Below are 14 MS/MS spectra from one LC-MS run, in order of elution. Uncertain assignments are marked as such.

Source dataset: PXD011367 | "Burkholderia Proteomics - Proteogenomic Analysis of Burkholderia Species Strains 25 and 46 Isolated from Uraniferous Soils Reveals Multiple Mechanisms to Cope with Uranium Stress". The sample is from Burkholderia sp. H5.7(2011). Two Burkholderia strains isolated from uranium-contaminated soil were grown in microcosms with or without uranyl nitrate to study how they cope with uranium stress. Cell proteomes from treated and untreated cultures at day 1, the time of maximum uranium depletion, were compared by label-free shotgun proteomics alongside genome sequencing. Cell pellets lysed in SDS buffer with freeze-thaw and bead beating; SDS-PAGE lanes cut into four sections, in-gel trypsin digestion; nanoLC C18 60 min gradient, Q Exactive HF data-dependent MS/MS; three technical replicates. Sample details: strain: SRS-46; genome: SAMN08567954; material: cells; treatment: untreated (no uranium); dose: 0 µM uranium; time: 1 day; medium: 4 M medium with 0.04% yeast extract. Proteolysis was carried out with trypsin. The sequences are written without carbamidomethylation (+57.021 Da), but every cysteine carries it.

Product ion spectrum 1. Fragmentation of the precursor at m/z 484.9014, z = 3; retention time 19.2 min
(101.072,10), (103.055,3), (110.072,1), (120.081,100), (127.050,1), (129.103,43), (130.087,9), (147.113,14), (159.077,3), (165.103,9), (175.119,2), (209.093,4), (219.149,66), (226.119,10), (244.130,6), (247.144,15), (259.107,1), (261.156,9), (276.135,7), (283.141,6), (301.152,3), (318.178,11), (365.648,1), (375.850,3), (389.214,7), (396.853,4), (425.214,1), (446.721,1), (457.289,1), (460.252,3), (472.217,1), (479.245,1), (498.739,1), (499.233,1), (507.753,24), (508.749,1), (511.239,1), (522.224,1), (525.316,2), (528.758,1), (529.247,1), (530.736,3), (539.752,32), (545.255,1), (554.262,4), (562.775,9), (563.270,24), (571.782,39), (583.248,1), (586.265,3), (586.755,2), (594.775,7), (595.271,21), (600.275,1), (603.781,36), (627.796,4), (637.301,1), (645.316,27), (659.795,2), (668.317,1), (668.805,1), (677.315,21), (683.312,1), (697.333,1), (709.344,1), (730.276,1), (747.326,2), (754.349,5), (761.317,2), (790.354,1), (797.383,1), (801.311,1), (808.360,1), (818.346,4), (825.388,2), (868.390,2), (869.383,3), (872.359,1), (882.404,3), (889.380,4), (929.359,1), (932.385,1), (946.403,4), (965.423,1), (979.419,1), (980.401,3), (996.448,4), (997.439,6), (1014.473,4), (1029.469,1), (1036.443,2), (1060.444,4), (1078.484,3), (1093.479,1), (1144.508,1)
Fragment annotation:
101.072 → imm. Q
120.081 → imm. F
129.103 → y1-H2O
130.087 → y1-NH3
147.113 → y1
219.149 → a2
244.130 → y2-NH3
247.144 → b2
261.156 → y2
276.135 → internal FQ
301.152 → y3-NH3
318.178 → y3
389.214 → y4
446.721 → y8++
460.252 → y5
472.217 → internal GERE
479.245 → y9-CH4SO++
507.753 → y10-CH4SO++
511.239 → y9++
539.752 → y10++
571.782 → y11-CH4SO++
594.775 → y11-H2O++
595.271 → y11-NH3++
603.781 → y11++
645.316 → y12-CH4SO++
668.805 → y12-NH3++
677.315 → y12++
Likeliest peptide: VFQGEREM(+15.99)AAGNK
Confidence: 0.99

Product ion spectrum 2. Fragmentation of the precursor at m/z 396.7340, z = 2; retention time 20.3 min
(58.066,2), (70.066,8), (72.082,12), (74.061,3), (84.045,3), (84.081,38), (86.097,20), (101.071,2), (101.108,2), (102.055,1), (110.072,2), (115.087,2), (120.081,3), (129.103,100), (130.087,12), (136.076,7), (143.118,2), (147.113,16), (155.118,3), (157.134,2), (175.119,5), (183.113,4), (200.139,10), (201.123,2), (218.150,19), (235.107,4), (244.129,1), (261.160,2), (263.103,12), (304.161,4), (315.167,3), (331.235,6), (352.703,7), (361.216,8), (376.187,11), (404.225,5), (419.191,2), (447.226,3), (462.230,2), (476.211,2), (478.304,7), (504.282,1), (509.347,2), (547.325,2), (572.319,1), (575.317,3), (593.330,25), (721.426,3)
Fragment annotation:
84.081 → imm. K-NH3
86.097 → imm. L/I
101.108 → imm. K
120.081 → imm. F
129.103 → y1-H2O
130.087 → y1-NH3
147.113 → y1
183.113 → b2-NH3
200.139 → b2
201.123 → y2-NH3
218.150 → y2
315.167 → b3
331.235 → y3
352.703 → y6-NH3++
361.216 → y6++
376.187 → internal DFL
447.226 → internal DFLA
478.304 → y4
504.282 → internal KDFL
547.325 → a5
575.317 → b5
593.330 → y5
721.426 → y6
Likeliest peptide: AKDFLAK
Confidence: 0.99

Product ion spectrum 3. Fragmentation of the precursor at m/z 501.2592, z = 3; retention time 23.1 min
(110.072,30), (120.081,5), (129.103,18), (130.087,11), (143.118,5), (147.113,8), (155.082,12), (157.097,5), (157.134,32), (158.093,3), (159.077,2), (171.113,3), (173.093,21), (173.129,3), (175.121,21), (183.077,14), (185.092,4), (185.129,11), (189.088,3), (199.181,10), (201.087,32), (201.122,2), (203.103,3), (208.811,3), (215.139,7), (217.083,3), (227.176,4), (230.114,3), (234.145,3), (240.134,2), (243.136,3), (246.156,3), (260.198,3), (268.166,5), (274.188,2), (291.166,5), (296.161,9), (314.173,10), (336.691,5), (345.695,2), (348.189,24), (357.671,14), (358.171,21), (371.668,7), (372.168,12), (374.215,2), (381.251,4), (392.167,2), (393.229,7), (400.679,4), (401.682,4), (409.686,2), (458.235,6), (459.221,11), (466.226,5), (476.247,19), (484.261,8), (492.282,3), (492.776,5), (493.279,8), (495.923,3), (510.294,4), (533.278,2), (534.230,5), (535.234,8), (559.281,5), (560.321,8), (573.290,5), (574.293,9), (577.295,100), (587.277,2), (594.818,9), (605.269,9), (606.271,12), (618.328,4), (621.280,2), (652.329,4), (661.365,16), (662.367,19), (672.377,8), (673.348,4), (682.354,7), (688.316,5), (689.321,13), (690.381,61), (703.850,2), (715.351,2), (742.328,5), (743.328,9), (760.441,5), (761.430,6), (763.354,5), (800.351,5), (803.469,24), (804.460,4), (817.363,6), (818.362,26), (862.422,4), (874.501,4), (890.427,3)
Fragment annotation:
110.072 → imm. H
120.081 → imm. F
158.093 → y1-NH3
175.121 → y1
371.668 → b6++
374.215 → y3
533.278 → y10-H2O++
534.230 → b4
560.321 → y5
605.269 → b5
661.365 → y6
742.328 → b6
760.441 → y7
Likeliest peptide: FRDDAHVTSVAQR
Confidence: 0.90

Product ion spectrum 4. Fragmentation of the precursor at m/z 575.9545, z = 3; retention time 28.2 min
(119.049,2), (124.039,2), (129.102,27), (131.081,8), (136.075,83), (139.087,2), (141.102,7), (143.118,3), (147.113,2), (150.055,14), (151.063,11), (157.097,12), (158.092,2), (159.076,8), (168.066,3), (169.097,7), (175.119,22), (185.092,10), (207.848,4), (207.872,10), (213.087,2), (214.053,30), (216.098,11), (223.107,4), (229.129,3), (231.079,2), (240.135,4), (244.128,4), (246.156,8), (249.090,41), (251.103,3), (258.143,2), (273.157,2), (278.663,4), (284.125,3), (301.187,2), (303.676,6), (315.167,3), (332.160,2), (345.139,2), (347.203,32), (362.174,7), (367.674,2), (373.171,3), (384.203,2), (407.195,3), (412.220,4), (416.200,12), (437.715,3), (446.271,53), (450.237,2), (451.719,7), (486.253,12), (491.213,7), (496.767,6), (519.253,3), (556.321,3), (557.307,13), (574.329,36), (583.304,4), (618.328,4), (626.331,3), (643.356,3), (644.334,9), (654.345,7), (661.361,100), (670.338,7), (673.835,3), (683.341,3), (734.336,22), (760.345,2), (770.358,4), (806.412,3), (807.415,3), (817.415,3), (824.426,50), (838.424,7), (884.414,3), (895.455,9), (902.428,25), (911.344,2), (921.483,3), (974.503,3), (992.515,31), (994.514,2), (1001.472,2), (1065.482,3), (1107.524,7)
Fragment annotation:
136.075 → imm. Y
141.102 → internal PA-CO
158.092 → y1-NH3
169.097 → internal PA
175.119 → y1
185.092 → b2-CH4SO
213.087 → internal DP
216.098 → internal SQ
223.107 → internal YS-CO
229.129 → y2-NH3
231.079 → b2-H2O
240.135 → internal EK-H2O
244.128 → internal KD
246.156 → y2
249.090 → b2
251.103 → internal YS
258.143 → internal EK
278.663 → y5-H2O++
284.125 → internal DPA
315.167 → internal SQV
332.160 → internal PAY
347.203 → y3
362.174 → b3
367.674 → b6++
373.171 → internal EKD
407.195 → b7-H2O++
412.220 → internal KDPA
416.200 → b7++
446.271 → y4
451.719 → b8++
486.253 → internal IEKD
491.213 → b4
556.321 → y5-H2O
557.307 → y5-NH3
574.329 → y5
618.328 → y11++
643.356 → y6-H2O
644.334 → y6-NH3
661.361 → y6
670.338 → b6-CH4SO
673.835 → y12-H2O++
734.336 → b6
806.412 → y7-H2O
807.415 → y7-H2O isotope
824.426 → y7
838.424 → b8-CH4SO
884.414 → b8-H2O
895.455 → y8
902.428 → b8
974.503 → y9-H2O
992.515 → y9
1065.482 → b9
Likeliest peptide: TM(+15.99)IEKDPAYSQVTAR
Confidence: 0.99

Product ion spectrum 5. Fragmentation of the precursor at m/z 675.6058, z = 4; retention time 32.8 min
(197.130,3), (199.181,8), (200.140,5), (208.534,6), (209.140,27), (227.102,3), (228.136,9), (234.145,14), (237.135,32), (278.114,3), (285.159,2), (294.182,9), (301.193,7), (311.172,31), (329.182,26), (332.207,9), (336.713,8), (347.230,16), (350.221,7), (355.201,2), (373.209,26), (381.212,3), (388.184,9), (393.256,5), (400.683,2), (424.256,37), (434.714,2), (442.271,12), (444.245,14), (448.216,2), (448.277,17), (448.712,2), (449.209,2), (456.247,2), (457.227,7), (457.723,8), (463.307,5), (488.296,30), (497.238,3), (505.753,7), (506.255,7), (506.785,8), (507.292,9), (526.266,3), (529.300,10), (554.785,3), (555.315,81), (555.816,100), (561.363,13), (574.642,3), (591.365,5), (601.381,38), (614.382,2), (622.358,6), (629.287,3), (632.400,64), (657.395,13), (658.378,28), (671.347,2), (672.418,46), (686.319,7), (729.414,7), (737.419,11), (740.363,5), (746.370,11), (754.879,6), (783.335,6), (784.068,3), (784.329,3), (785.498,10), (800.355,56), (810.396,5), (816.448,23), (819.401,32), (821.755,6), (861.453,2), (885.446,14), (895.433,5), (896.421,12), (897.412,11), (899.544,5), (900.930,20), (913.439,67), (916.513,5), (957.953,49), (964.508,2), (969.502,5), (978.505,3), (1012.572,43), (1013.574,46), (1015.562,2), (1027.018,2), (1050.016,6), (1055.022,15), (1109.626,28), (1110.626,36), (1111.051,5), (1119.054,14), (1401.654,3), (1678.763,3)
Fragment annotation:
209.140 → a2
237.135 → b2
301.193 → y5++
332.207 → b3-H2O
336.713 → y6++
350.221 → b3
373.209 → b7-NH3++
393.256 → y7++
463.307 → b4
488.296 → y4
574.642 → y15+++
591.365 → b5
601.381 → y5
671.347 → precursor-NH3++++
672.418 → y6
746.370 → y20+++
754.879 → b14++
784.068 → y21+++
785.498 → y7
810.396 → b15-H2O++
819.401 → b15++
821.755 → y22+++
861.453 → y15++
899.544 → y8
900.930 → b16++
957.953 → b17++
969.502 → y17++
978.505 → b9
1050.016 → b19++
1055.022 → y19++
1119.054 → y20++
Likeliest peptide: HVLIQGNTDERGTSEYNLALGQKR
Confidence: 0.99

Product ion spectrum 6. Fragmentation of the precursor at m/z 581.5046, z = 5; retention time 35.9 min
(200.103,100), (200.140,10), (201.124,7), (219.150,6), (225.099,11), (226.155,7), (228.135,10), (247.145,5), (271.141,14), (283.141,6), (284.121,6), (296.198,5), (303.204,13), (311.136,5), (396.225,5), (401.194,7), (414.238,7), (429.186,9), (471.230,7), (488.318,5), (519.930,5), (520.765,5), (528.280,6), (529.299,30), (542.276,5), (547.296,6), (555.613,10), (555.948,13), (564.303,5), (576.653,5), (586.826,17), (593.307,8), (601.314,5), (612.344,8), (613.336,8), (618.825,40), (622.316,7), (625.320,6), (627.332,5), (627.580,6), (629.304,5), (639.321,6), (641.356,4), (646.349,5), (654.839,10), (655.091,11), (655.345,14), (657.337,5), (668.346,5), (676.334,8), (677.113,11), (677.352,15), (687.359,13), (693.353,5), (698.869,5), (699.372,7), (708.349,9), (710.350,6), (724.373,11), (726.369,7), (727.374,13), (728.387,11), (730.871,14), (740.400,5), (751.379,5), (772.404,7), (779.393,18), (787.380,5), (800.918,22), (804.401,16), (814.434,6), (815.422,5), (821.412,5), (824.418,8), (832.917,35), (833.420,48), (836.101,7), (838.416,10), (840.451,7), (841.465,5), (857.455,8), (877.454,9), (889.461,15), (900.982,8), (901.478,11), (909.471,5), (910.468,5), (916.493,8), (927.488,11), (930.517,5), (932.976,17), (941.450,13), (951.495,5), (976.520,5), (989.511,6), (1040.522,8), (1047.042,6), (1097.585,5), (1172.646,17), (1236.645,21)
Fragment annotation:
200.103 → b2
271.141 → b3
296.198 → internal PVV
303.204 → y3
414.238 → y4-H2O
429.186 → internal GFSH
471.230 → y8++
520.765 → y9++
529.299 → y5
555.613 → y15+++
555.948 → y15+++ isotope
586.826 → y11-CH4SO++
593.307 → y16+++
618.825 → y11++
622.316 → y17+++
676.334 → y6
687.359 → y12++
698.869 → y13-CH4SO++
699.372 → y13-CH4SO++ isotope
708.349 → internal PVVHQM(+15.99)
730.871 → y13++
740.400 → y7-CH4SO
800.918 → y15-CH4SO++
804.401 → y7
832.917 → y15++
833.420 → y15++ isotope
857.455 → y16-CH4SO++
877.454 → y8-CH4SO
889.461 → y16++
932.976 → y17++
941.450 → y8
976.520 → y9-CH4SO
989.511 → y18++
1040.522 → y9
1172.646 → y11-CH4SO
1236.645 → y11
Likeliest peptide: AQAQGDKLNLSLGFSHPVVHQM(+15.99)PEGVK
Confidence: 0.99

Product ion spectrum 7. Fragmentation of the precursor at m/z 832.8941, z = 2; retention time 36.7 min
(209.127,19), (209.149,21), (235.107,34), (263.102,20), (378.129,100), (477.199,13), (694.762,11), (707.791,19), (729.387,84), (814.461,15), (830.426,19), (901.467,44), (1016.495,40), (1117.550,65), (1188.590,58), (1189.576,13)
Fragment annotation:
235.107 → a2
263.102 → b2
378.129 → b3
477.199 → b4
729.387 → y6
830.426 → y7
901.467 → y8
1016.495 → y9
1117.550 → y10
1188.590 → y11
Likeliest peptide: DFDVATDATPTEVQR
Confidence: 0.99

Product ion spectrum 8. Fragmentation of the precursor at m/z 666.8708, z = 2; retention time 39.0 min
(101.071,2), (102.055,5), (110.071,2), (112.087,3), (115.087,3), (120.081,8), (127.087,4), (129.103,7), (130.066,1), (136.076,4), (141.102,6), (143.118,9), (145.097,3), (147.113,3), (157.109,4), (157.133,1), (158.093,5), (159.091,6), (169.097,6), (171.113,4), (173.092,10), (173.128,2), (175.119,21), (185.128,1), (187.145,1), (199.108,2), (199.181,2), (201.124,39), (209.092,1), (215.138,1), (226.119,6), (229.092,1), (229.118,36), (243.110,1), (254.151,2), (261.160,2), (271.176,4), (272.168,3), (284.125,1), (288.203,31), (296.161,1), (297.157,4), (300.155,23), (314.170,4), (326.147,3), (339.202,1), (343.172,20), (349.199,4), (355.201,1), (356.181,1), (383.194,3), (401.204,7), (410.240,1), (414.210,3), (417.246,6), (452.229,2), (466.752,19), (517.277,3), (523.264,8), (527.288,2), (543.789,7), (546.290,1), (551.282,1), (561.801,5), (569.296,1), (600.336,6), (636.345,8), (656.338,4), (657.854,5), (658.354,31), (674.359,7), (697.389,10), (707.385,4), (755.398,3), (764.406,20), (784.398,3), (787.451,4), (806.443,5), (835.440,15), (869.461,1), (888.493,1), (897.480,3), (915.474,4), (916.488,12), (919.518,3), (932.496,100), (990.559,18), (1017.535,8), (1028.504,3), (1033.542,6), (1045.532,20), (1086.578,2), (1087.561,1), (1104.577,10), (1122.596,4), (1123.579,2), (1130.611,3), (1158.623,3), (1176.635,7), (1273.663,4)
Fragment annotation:
102.055 → imm. E
112.087 → imm. R-NH3
120.081 → imm. F
157.109 → y1-H2O
158.093 → y1-NH3
175.119 → y1
271.176 → y2-NH3
288.203 → y2
326.147 → b3-NH3
343.172 → b3
414.210 → b4
417.246 → y3
523.264 → b9++
527.288 → b5
546.290 → y4
657.854 → precursor-H2O++
658.354 → precursor-NH3++
674.359 → b6
787.451 → b7
806.443 → y6
888.493 → a8
916.488 → b8
919.518 → y7
990.559 → y8
1017.535 → a9
1028.504 → b9-NH3
1045.532 → b9
1087.561 → y9-H2O
1158.623 → b10
1176.635 → y10
Likeliest peptide: RADAIFIEELR
Confidence: 0.99
Likely also present: DLATPAGALANYR (2+), giving b2 229.118, b3 300.155, b4 401.204, y3 452.229, b6 569.296, y5 636.345, y6 707.385, y7 764.406, y8 835.440, y9 932.496, y10 1033.542, y11 1104.577

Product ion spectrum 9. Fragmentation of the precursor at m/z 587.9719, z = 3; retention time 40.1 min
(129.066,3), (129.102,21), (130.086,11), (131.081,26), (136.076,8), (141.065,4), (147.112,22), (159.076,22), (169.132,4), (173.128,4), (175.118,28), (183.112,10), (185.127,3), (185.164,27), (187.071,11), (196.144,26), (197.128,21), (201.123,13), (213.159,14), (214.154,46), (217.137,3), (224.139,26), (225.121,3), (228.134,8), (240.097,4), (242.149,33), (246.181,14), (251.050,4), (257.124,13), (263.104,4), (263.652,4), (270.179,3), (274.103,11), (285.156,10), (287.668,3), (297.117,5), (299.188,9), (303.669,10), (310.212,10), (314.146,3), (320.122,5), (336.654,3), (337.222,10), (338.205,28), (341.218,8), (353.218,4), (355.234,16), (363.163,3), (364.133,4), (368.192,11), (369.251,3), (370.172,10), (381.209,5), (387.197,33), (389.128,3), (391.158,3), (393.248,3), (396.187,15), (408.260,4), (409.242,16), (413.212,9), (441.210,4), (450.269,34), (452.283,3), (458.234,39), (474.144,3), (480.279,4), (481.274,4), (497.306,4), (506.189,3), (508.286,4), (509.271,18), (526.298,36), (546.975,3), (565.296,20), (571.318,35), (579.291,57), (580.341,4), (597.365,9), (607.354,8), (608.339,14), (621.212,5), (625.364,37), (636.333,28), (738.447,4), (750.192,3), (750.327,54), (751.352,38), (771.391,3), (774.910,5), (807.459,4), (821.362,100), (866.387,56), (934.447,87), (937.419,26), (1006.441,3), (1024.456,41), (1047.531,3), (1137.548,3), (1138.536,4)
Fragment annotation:
129.102 → y1-H2O
130.086 → y1-NH3
147.112 → y1
185.164 → a2
197.128 → y3++
213.159 → b2
246.181 → y2
270.179 → internal GVI
274.103 → internal SAD
285.156 → internal QGV
314.146 → internal QQG
320.122 → internal DGF
341.218 → b3
389.128 → internal SADD
391.158 → internal ADGF
393.248 → y3
413.212 → internal VQQG
450.269 → y4
508.286 → b5-H2O
509.271 → b5-NH3
526.298 → b5
565.296 → y5
607.354 → b6-H2O
608.339 → b6-NH3
625.364 → b6
636.333 → y6
738.447 → b7
751.352 → y7
866.387 → y8
937.419 → y9
1006.441 → y10-H2O
1024.456 → y10
1137.548 → y11
Likeliest peptide: LVQQGVISADDADGFVK
Confidence: 0.99

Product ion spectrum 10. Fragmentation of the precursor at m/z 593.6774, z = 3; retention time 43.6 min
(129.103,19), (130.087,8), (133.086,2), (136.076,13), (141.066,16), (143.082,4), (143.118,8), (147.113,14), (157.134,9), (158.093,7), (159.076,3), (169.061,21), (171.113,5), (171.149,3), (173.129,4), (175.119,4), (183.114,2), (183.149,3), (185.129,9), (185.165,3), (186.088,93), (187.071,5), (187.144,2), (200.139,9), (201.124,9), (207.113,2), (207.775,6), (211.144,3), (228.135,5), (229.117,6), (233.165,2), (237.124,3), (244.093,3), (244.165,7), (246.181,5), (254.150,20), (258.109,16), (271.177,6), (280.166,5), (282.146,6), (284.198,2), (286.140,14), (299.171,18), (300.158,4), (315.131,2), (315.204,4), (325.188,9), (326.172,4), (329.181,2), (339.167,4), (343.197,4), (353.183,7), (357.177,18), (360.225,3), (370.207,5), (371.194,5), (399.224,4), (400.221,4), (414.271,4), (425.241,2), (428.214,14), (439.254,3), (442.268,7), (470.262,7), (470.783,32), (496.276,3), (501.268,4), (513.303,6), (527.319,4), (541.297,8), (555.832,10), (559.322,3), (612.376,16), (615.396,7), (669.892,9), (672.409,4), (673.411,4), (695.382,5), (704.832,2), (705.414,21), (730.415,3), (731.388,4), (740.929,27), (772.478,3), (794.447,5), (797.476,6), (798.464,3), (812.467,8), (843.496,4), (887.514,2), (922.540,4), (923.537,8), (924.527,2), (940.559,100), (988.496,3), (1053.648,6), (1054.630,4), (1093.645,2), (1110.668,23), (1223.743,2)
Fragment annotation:
129.103 → y1-H2O
130.087 → y1-NH3
143.082 → internal AA
143.118 → internal LG-CO
147.113 → y1
157.134 → internal IA-CO
158.093 → a2
159.076 → internal AD-CO
169.061 → b2-NH3
171.113 → internal LG
183.149 → internal LP-CO
185.129 → internal IA
186.088 → b2
187.071 → internal AD
200.139 → internal NI-CO
201.124 → internal DL-CO
211.144 → internal LP
228.135 → internal NI
229.117 → internal DL
246.181 → y2
258.109 → internal AAD
271.177 → a3
282.146 → b3-NH3
284.198 → internal LGL
286.140 → internal DLG
299.171 → b3
300.158 → internal ADL
326.172 → internal PLD
343.197 → y3-NH3
353.183 → b4-NH3
357.177 → internal ADLG
360.225 → y3
370.207 → b4
371.194 → internal IAAD
399.224 → internal DLGL
439.254 → internal LPLD
442.268 → y4-NH3
470.783 → y8++
527.319 → y9++
555.832 → y10++
612.376 → y11++
615.396 → y5
669.892 → y12++
695.382 → internal PLDRVN
705.414 → y13++
730.415 → y6
740.929 → y14++
797.476 → y15++
843.496 → y7
922.540 → y8-H2O
923.537 → y8-NH3
940.559 → y8
1053.648 → y9
1093.645 → y10-NH3
1110.668 → y10
1223.743 → y11
Likeliest peptide: ANIAADLGLPLDRVNVK
Confidence: 0.99

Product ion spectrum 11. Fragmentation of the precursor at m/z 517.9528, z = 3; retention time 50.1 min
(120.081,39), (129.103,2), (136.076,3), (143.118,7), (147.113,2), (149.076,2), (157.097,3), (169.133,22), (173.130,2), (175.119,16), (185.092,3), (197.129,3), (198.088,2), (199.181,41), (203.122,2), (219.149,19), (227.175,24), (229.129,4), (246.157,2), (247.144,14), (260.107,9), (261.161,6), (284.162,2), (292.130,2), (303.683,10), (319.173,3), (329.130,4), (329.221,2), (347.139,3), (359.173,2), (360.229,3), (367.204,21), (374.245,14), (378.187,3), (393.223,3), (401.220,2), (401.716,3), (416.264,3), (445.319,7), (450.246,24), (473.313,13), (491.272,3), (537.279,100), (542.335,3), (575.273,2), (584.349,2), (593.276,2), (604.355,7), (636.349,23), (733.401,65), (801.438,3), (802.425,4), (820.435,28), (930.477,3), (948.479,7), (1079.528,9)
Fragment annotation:
120.081 → imm. F
157.097 → internal SP-CO
169.133 → internal PV-CO
175.119 → y1
185.092 → internal SP
197.129 → internal PV
199.181 → a2
219.149 → internal FV-CO
227.175 → b2
229.129 → y2-NH3
246.157 → y2
247.144 → internal FV
260.107 → internal MQ
261.161 → internal LF
284.162 → internal SPV
292.130 → internal SGF
329.130 → internal MQS-H2O
347.139 → internal MQS
359.173 → internal VMQ
360.229 → internal LFV
367.204 → y7++
374.245 → b3
378.187 → internal FVM
393.223 → y3
401.716 → y8-H2O++
445.319 → a4
450.246 → y4
473.313 → b4
491.272 → internal LFVM
537.279 → y5
604.355 → b5
636.349 → y6
733.401 → y7
801.438 → b7-H2O
802.425 → b7-NH3
820.435 → y8
930.477 → y9-H2O
1079.528 → y10
Likeliest peptide: LLFVMQSPVSGFAR
Confidence: 0.99

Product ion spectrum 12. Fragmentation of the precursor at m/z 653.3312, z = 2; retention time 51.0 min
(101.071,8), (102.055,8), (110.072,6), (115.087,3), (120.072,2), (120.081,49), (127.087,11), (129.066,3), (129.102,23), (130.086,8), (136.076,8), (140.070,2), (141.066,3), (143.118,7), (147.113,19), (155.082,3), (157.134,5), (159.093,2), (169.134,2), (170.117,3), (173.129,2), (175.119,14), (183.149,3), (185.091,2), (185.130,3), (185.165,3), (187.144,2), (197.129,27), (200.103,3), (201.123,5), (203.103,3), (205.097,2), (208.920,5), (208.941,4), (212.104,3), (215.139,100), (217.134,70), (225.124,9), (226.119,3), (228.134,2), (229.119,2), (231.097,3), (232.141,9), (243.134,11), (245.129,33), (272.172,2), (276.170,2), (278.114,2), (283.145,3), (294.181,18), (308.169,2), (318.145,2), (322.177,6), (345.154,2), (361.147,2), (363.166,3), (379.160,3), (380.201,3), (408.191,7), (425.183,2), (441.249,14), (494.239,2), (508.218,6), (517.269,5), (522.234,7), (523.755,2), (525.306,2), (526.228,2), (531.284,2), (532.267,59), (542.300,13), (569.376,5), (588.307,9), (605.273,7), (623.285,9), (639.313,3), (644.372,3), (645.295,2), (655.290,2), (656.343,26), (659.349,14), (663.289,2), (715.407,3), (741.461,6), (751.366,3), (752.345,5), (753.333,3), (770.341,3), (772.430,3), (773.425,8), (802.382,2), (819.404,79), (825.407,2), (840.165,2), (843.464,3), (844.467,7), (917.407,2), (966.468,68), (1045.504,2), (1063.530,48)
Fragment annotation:
102.055 → a1
120.081 → imm. F
129.102 → y1-H2O
130.086 → y1-NH3
136.076 → imm. Y
147.113 → y1
215.139 → a2
217.134 → internal PF-CO
225.124 → b2-H2O
243.134 → b2
245.129 → internal PF
276.170 → y2-H2O
278.114 → internal YN
294.181 → y2
322.177 → b3-H2O
345.154 → internal NTF-H2O
363.166 → internal NTF
379.160 → internal YNT
408.191 → internal PFY
425.183 → internal FYN
441.249 → y3
522.234 → internal PFYN
523.755 → y8-NH3++
526.228 → internal FYNT
532.267 → y8++
542.300 → y4
623.285 → internal PFYNT
639.313 → y5-NH3
656.343 → y5
802.382 → y6-NH3
819.404 → y6
966.468 → y7
1045.504 → y8-H2O
1063.530 → y8
Likeliest peptide: ELPFYNTFFK
Confidence: 0.99

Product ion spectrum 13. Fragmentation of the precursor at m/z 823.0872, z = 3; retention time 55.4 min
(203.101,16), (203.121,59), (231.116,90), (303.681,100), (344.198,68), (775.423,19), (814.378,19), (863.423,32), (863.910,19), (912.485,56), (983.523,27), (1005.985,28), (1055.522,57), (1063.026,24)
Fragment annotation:
203.121 → a2
231.116 → b2
344.198 → b3
775.423 → y7
863.423 → y17++
912.485 → y8
983.523 → y9
1005.985 → y20++
Likeliest peptide: MVLIGDIVGDDADAVAHATSEVIR
Confidence: 0.90

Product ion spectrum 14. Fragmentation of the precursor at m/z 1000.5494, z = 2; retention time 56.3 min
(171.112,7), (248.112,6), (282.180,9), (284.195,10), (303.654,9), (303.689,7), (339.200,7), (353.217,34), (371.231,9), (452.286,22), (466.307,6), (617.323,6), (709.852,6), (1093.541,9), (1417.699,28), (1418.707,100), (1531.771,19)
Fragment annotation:
171.112 → b2
284.195 → b3
353.217 → b4-H2O
371.231 → b4
452.286 → b5-H2O
1417.699 → y12
Likeliest peptide: AVLSVLPLDTFVDTPAWR
Confidence: 0.60